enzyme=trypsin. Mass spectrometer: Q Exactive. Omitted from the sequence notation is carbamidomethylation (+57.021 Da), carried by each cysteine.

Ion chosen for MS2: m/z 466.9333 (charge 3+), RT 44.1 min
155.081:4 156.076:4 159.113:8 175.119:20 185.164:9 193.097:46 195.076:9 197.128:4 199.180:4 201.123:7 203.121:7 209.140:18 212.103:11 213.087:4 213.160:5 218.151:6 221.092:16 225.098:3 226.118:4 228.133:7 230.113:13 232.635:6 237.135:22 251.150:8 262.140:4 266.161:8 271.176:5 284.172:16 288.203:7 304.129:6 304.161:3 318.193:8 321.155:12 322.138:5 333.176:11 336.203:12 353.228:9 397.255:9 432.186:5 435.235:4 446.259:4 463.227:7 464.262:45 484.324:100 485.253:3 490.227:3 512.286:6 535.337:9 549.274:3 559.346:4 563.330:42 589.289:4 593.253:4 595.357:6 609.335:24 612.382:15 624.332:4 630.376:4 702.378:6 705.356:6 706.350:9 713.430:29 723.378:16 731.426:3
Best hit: HVVQVINPDLHK (confidence 99%)
Modified residues: none | Bonds covered: 9 of 11 | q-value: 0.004 | Measured neutral mass: 1397.778 Da
Ions assigned: 209.140 is a2, 232.635 is b4^2, 237.135 is b2, 266.161 is y2-H2O, 284.172 is y2, 318.193 is b3-H2O, 336.203 is b3, 397.255 is y3, 463.227 is int. PDLH, 464.262 is b4, 512.286 is y4, 535.337 is a5, 563.330 is b5, 609.335 is y5, 706.350 is y6-NH3, 723.378 is y6